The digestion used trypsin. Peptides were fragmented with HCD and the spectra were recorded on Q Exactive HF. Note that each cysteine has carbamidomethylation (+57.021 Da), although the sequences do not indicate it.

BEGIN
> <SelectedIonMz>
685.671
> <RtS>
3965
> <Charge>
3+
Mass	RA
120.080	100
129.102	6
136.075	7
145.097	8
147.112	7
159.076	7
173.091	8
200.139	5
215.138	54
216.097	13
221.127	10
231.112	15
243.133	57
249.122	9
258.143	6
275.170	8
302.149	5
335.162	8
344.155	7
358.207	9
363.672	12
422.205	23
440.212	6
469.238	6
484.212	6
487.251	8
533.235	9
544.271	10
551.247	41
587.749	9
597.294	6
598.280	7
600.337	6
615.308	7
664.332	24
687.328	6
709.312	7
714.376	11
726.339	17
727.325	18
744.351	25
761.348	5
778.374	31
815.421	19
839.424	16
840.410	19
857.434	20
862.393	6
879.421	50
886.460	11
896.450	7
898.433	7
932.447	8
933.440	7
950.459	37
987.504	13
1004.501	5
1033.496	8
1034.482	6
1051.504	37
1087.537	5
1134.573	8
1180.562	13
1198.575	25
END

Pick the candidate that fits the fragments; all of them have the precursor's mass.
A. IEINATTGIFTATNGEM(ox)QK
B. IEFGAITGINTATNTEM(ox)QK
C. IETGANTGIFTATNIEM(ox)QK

C, which is IETGANTGIFTATNIEM(ox)QK.

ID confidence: 99%
Matched peaks:
imm(F): 120.08
y1-H2O: 129.10
internal TA-CO: 145.10
y1: 147.11
internal TG: 159.08
internal TA: 173.09
a2: 215.14
internal NT: 216.10
internal FT-CO: 221.13
internal FT-H2O: 231.11
b2: 243.13
internal FT: 249.12
y2-NH3: 258.14
y2: 275.17
internal TGAN: 344.16
y3-CH4SO: 358.21
y3: 422.21
y7++: 440.21
y4-CH4SO: 487.25
y4-H2O: 533.24
y4: 551.25
y5-CH4SO: 600.34
y5: 664.33
b7: 687.33
y6-CH4SO: 714.38
b8-H2O: 726.34
b8-NH3: 727.33
b8: 744.35
y6-NH3: 761.35
y6: 778.37
y7-CH4SO: 815.42
b9-H2O: 839.42
b9-NH3: 840.41
b9: 857.43
y7-NH3: 862.39
y7: 879.42
y8-CH4SO: 886.46
y17-NH3++: 898.43
y8-H2O: 932.45
y8-NH3: 933.44
y8: 950.46
y9-CH4SO: 987.50
b10: 1004.50
y9-H2O: 1033.50
y9-NH3: 1034.48
y9: 1051.50
b11-H2O: 1087.54
y10-CH4SO: 1134.57
y10-H2O: 1180.56
y10: 1198.58